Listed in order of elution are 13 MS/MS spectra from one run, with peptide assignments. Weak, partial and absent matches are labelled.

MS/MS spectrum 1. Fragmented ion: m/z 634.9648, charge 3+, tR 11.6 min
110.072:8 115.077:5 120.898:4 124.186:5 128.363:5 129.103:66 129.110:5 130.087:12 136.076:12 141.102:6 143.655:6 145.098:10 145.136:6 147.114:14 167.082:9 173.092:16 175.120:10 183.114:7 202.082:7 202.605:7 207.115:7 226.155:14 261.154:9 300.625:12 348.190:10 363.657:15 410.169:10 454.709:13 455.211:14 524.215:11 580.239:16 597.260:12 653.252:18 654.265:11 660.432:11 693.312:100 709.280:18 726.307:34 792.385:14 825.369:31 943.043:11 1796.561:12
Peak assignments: nothing assigned
What it could be: no confident match

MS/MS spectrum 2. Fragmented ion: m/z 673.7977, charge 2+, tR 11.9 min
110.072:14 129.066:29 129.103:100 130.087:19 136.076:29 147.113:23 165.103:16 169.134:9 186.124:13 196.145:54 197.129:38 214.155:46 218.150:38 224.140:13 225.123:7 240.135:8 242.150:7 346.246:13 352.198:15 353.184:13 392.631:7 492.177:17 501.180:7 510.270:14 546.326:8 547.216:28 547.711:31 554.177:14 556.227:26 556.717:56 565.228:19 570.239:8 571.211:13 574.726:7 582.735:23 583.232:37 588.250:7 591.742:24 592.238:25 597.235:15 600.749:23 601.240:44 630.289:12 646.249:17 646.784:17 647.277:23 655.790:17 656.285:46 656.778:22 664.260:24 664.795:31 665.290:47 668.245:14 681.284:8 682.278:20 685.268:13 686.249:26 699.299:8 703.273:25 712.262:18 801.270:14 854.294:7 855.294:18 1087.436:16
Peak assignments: 147.11 is y1 +K, 218.15 is y2 +A, 346.25 is y3 +K, 546.33 is y5 +AE, 242.15 is b2 +QI, 686.25 is b6, 801.27 is b7 +D, 565.23 is b10^2 +AEK, 600.75 is b11^2 +A, 129.10 is y1-18, 130.09 is y1-17, 1087.44 is y10-18, 224.14 is b2-18, 225.12 is b2-17, 352.20 is b4-18, 353.18 is b4-17, 854.29 is b8-18, 855.29 is b8-17, 556.23 is b10-18^2, 556.72 is b10-17^2, 591.74 is b11-18^2, 592.24 is b11-17^2, 214.16 is a2, 664.80 is precursor-18^2, 665.29 is precursor-17^2, 129.07 is GA internal, 136.08 is imm(Y)
What it could be:
1. QIGAYDDAEKAK and a calcium ion in place of two protons (+37.947 Da), position not fixed by the fragments (90%)

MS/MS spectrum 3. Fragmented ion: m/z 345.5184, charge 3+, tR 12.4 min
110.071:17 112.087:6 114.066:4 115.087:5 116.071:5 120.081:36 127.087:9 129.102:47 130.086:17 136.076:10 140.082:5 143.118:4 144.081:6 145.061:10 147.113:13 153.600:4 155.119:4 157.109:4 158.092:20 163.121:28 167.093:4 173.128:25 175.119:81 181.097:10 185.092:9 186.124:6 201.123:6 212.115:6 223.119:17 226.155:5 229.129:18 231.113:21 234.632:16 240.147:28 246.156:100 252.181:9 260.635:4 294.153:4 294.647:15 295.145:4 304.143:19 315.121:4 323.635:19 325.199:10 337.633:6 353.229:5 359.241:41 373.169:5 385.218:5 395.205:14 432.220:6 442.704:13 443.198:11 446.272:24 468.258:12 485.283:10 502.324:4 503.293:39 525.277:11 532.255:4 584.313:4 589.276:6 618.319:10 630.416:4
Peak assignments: 175.12 is y1 +R, 246.16 is y2 +A, 359.24 is y3 +L, 446.27 is y4 +S, 503.29 is y5 +G, 618.32 is y6 +N[Deamidated], 304.14 is b2 +M[Oxidation]R, 532.26 is b4 +IN[Deamidated], 589.28 is b5 +G, 295.15 is b5^2, 157.11 is y1-18, 158.09 is y1-17, 229.13 is y2-17, 485.28 is y5-18, 240.15 is b2-64, 353.23 is b3-64, 468.26 is b4-64, 525.28 is b5-64, 145.06 is GS internal, 173.13 is SL-28 internal, 201.12 is SL internal, 373.17 is IN[Deamidated]GS internal, 385.22 is RIN[Deamidated] internal, 112.09 is imm(R-17)
What it could be:
1. M[Oxidation]RIN[Deamidated]GSLAR (99%)
Cleavages seen: 7 of 8

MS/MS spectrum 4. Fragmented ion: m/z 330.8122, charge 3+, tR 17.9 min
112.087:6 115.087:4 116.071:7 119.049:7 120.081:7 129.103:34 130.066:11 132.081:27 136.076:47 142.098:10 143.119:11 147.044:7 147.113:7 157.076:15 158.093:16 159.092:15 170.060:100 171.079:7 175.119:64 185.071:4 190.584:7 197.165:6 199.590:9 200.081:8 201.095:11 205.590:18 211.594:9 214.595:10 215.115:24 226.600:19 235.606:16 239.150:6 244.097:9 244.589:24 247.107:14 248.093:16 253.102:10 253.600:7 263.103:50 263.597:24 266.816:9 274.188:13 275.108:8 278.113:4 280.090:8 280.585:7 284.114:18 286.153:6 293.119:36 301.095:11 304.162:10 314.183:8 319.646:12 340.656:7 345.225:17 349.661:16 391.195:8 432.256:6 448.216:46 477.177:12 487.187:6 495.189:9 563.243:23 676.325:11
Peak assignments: 175.12 is y1 +R, 274.19 is y2 +V, 345.23 is y3 +A, 432.26 is y4 +S, 293.12 is y5^2 +D[Cation:Ca], 349.66 is y6^2 +I, 158.09 is y1-17, 284.11 is y5-18^2, 340.66 is y6-18^2, 112.09 is imm(R-17), 136.08 is imm(Y)
What it could be:
1. EYIDSAVR plus a calcium ion in place of two protons (+37.947 Da), site not determined (90%)

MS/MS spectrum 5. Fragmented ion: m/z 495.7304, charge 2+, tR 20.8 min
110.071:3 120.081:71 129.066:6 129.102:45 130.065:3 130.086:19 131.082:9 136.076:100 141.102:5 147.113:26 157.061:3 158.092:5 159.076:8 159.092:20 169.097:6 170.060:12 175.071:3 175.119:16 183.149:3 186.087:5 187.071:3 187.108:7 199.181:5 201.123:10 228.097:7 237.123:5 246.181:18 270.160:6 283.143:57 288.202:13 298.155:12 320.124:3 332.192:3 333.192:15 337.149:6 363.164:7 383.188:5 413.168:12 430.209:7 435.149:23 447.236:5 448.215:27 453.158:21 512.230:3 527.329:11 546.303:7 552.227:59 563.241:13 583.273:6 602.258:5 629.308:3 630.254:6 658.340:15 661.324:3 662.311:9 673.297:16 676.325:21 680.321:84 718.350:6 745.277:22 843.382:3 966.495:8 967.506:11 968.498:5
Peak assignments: 147.11 is y1 +K, 246.18 is y2 +V, 383.19 is y3 +D[Cation:Na], 512.23 is y4 +E, 583.27 is y5 +A, 680.32 is y6 +P, 843.38 is y7 +Y, 745.28 is b6, 129.10 is y1-18, 130.09 is y1-17, 662.31 is y6-18, 283.14 is a2, 141.10 is PA-28 internal, 169.10 is PA internal, 435.15 is PAED[Cation:Na] internal, 120.08 is imm(F), 136.08 is imm(Y)
What it could be:
1. FYPAEDVK with a sodium ion in place of a proton (+21.982 Da); the site is not settled (90%)

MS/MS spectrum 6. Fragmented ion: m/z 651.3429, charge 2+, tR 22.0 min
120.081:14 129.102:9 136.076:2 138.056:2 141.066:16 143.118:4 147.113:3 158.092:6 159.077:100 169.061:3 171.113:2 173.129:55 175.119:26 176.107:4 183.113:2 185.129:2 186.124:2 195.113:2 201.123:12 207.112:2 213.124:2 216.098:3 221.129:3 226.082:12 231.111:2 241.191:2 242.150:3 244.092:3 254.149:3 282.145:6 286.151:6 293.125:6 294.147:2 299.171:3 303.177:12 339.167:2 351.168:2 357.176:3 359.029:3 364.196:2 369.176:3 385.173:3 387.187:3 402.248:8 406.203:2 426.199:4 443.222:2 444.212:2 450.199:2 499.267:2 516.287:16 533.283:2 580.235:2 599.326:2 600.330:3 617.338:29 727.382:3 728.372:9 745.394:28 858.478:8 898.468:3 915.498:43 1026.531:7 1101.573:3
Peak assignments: 175.12 is y1 +R, 303.18 is y2 +Q, 402.25 is y3 +V, 516.29 is y4 +N, 617.34 is y5 +T, 745.39 is y6 +Q, 858.48 is y7 +L, 915.50 is y8 +G, 1101.57 is y9 +E[Carbamidomethyl], 201.12 is b2 +SL, 387.19 is b3 +E[Carbamidomethyl], 444.21 is b4 +G, 158.09 is y1-17, 286.15 is y2-17, 499.27 is y4-17, 599.33 is y5-18, 727.38 is y6-18, 728.37 is y6-17, 364.20 is y6-18^2, 898.47 is y8-17, 183.11 is b2-18, 369.18 is b3-18, 426.20 is b4-18, 173.13 is a2, 143.12 is GL-28 internal, 171.11 is GL internal, 216.10 is TN internal, 226.08 is E[Carbamidomethyl]G-18 internal, 242.15 is LQ internal, 244.09 is E[Carbamidomethyl]G internal, 299.17 is GLQ internal, 339.17 is LE[Carbamidomethyl]G-18 internal, 357.18 is LE[Carbamidomethyl]G internal, 443.22 is QTNV internal
What it could be:
1. SLE[Carbamidomethyl]GLQTNVQR (85%)
Cleavages seen: 9 of 10

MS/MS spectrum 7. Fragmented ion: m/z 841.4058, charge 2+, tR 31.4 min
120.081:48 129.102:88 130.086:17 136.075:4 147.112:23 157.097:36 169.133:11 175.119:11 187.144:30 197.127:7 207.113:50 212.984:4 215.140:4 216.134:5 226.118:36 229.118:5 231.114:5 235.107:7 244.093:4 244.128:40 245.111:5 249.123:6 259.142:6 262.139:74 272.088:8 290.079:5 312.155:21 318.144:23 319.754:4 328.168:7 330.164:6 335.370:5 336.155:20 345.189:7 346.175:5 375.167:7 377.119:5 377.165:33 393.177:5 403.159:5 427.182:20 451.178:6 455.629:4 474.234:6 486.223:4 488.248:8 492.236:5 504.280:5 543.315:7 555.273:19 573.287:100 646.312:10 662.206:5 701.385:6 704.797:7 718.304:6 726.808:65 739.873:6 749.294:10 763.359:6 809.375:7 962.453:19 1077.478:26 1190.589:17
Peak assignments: 147.11 is y1 +K, 262.14 is y2 +D, 377.17 is y3 +D, 573.29 is y5 +PV, 701.39 is y6 +K, 962.45 is y8 +C[Propionamide]S, 1077.48 is y9 +D, 1190.59 is y10 +I, 646.31 is y11^2 +T, 763.36 is y13^2 +SF, 157.10 is b2 +GV, 244.13 is b3 +S, 492.24 is b5 +FT, 555.27 is b10^2, 130.09 is y1-17, 245.11 is y2-17, 226.12 is b3-18, 474.23 is b5-18, 129.10 is a2, 216.13 is a3, 169.13 is PV-28 internal, 187.14 is TI-28 internal, 197.13 is PV internal, 207.11 is SF-28 internal, 215.14 is TI internal, 229.12 is ID internal, 231.11 is FT-18 internal, 235.11 is SF internal, 249.12 is FT internal, 290.08 is DC[Propionamide] internal, 312.16 is PVD internal, 318.14 is SFT-18 internal, 330.16 is TID internal, 336.16 is SFT internal, 427.18 is PVDD internal, 120.08 is imm(F)
What it could be:
1. GVSFTIDC[Propionamide]SKPVDDK (75%)

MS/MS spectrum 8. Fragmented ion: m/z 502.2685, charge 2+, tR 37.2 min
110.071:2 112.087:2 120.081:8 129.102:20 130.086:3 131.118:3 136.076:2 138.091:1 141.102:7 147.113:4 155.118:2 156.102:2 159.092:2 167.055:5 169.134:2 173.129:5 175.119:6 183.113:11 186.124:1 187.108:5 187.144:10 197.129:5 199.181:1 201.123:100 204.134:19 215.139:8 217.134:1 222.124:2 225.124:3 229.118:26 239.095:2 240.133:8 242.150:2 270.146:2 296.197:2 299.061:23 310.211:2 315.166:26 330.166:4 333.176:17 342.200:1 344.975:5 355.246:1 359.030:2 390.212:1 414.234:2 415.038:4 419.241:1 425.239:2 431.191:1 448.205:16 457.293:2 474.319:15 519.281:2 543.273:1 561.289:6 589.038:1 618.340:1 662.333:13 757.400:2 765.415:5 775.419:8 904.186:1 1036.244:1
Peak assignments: 147.11 is y1 +K, 333.18 is y2 +E[Carbamidomethyl], 448.21 is y3 +D, 561.29 is y4 +L, 662.33 is y5 +T, 775.42 is y6 +L, 229.12 is b2 +DL, 342.20 is b3 +L, 129.10 is y1-18, 130.09 is y1-17, 315.17 is y2-18, 543.27 is y4-18, 757.40 is y6-18, 425.24 is b4-18, 201.12 is a2, 187.14 is LT-28 internal, 197.13 is LT-18 internal, 215.14 is LT internal, 330.17 is TLD internal
What it could be:
1. DLLTLDE[Carbamidomethyl]K (70%)
2. DLLTLDEK[Carbamidomethyl] (5%)

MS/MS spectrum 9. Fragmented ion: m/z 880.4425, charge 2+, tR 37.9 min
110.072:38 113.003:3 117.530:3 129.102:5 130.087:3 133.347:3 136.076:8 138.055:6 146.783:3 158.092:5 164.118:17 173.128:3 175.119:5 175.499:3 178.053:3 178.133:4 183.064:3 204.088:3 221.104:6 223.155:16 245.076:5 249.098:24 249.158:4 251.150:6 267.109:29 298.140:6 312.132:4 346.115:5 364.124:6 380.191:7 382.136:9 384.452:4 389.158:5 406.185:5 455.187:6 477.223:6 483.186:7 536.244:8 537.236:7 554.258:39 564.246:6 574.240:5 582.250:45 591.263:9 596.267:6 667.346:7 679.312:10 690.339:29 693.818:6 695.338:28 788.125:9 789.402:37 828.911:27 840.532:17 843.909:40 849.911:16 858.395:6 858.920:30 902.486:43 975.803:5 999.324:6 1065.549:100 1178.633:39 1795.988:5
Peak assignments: 175.12 is y1 +R, 406.19 is y3 +GC[Propionamide], 477.22 is y4 +A, 591.26 is y5 +N, 690.34 is y6 +V, 789.40 is y7 +V, 902.49 is y8 +L, 1065.55 is y9 +Y, 1178.63 is y10 +I, 582.25 is b5, 695.34 is b6 +I, 858.40 is b7 +Y, 158.09 is y1-17, 389.16 is y3-17, 574.24 is y5-17, 298.14 is b3-18, 564.25 is b5-18, 173.13 is a2, 554.26 is a5, 223.16 is HI-28 internal, 245.08 is DE internal, 249.10 is EH-18 internal, 251.15 is HI internal, 267.11 is EH internal, 364.12 is DEH-18 internal, 380.19 is EHI internal, 382.14 is DEH internal, 483.19 is TDEH internal, 110.07 is imm(H), 136.08 is imm(Y)
What it could be:
1. VTDEHIYLVVNAGC[Propionamide]R (75%)

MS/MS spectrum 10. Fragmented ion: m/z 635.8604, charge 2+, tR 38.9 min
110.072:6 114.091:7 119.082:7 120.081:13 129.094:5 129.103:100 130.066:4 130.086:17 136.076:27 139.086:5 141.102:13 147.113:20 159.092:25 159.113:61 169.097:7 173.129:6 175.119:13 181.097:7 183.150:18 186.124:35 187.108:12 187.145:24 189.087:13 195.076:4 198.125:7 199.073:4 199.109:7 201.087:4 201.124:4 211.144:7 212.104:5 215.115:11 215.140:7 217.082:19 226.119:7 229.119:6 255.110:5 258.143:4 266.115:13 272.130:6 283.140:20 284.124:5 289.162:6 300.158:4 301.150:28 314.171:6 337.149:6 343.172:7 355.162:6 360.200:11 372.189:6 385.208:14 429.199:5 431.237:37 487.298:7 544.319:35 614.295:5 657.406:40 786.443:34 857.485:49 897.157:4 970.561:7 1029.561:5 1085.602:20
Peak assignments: nothing assigned
What it could be: unassigned

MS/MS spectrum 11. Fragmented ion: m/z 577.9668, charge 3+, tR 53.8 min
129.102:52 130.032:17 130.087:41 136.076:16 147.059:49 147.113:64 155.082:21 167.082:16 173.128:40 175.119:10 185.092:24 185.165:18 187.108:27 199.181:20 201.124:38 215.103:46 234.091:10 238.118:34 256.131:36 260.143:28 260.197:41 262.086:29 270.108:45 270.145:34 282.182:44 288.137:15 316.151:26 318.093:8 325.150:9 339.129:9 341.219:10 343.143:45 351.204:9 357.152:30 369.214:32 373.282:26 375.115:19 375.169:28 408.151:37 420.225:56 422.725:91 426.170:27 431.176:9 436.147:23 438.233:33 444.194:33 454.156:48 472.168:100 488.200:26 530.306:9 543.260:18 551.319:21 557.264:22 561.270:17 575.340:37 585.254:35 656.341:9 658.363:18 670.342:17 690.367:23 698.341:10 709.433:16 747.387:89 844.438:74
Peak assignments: 147.11 is y1 +K, 260.20 is y2 +I, 373.28 is y3 +I, 575.34 is y5 +SD, 690.37 is y6 +D, 747.39 is y7 +G, 844.44 is y8 +P, 422.73 is y8^2, 187.11 is b2 +VS, 561.27 is b5 +C[Propionamide]LS, 129.10 is y1-18, 130.09 is y1-17, 343.14 is b3-18, 543.26 is b5-18, 656.34 is b6-18, 270.11 is DPG internal, 316.15 is SDI internal, 318.09 is DSD internal, 375.12 is GDSD internal, 375.17 is SC[Propionamide]L internal, 431.18 is DSDI internal, 472.17 is PGDSD internal, 585.25 is PGDSDI internal
What it could be:
1. VSC[Propionamide]LSIVDPGDSDIIK (75%)

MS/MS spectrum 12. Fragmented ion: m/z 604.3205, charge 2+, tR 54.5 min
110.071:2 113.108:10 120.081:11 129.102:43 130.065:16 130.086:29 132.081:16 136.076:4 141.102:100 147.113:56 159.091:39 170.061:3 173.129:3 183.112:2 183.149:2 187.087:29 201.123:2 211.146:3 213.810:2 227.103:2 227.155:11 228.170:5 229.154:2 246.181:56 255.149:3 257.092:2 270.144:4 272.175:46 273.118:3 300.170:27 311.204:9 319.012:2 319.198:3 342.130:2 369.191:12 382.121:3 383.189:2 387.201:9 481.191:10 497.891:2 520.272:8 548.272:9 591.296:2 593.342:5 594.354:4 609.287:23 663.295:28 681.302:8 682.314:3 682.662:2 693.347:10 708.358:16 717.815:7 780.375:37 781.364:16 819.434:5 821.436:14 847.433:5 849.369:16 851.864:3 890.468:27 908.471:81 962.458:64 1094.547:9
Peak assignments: 147.11 is y1 +K, 246.18 is y2 +V, 383.19 is y3 +D[Cation:Na], 609.29 is y5 +PE, 708.36 is y6 +V, 821.44 is y7 +L, 908.47 is y8 +S, 1094.55 is y9 +W, 300.17 is b2 +LW, 387.20 is b3 +S, 962.46 is b8, 129.10 is y1-18, 130.09 is y1-17, 228.17 is y2-18, 229.15 is y2-17, 369.19 is b3-18, 272.18 is a2, 173.13 is SL-28 internal, 183.11 is SL-18 internal, 201.12 is SL internal, 227.10 is PE internal, 159.09 is imm(W)
What it could be:
1. LWSLVPEDVK plus a sodium ion in place of a proton (+21.982 Da), site not determined (90%)

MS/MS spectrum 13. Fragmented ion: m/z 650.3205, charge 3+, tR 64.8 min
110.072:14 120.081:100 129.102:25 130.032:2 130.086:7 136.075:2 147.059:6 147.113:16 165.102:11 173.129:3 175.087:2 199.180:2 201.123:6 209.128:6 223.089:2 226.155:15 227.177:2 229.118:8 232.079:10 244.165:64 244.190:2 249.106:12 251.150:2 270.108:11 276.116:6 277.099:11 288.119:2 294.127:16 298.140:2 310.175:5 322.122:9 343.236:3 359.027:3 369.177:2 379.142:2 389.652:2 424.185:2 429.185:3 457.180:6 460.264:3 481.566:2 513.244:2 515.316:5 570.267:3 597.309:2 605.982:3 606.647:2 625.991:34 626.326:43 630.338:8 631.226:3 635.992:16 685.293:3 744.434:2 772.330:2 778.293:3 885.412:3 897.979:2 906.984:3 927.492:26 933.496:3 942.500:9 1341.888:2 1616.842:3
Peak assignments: 147.11 is y1 +K, 244.17 is y2 +P, 343.24 is y3 +V, 515.32 is y5 +AT, 630.34 is y6 +D, 322.12 is b2 +FC[Propionamide], 379.14 is b3 +G, 778.29 is b6 +FDH, 389.65 is b6^2, 129.10 is y1-18, 130.09 is y1-17, 226.16 is y2-18, 294.13 is a2, 173.13 is SL-28 internal, 199.18 is LI-28 internal, 201.12 is SL internal, 227.18 is LI internal, 229.12 is ID internal, 251.15 is HI internal, 270.11 is DAT-18 internal, 288.12 is DAT internal, 457.18 is GFDH internal, 513.24 is FDHI internal, 110.07 is imm(H), 120.08 is imm(F)
What it could be:
1. FC[Propionamide]GFDHIDSLIDATVPK (75%)

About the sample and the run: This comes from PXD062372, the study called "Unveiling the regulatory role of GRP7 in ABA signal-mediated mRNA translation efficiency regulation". This one is from Arabidopsis thaliana. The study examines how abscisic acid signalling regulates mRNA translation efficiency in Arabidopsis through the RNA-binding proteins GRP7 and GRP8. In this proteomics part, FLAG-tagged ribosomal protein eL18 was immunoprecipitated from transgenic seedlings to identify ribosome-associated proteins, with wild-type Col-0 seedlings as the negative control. Anti-FLAG immunoprecipitation from three-day-old seedlings; elution in SDS buffer, Coomassie gel, in-gel DTT reduction, iodoacetamide alkylation, trypsin digestion, acetonitrile peptide extraction; nanoLC-MS/MS on Q Exactive. Conditions of this sample: material: seedlings, 3 days old; strain: Col-0; genotype: pACTIN2::FLAG-eL18y transgenic; extract: anti-FLAG immunoprecipitate; method: in-gel digest, nanoLC-MS/MS Q Exactive. Proteolysis was carried out with trypsin. The spectra were recorded with HCD fragmentation.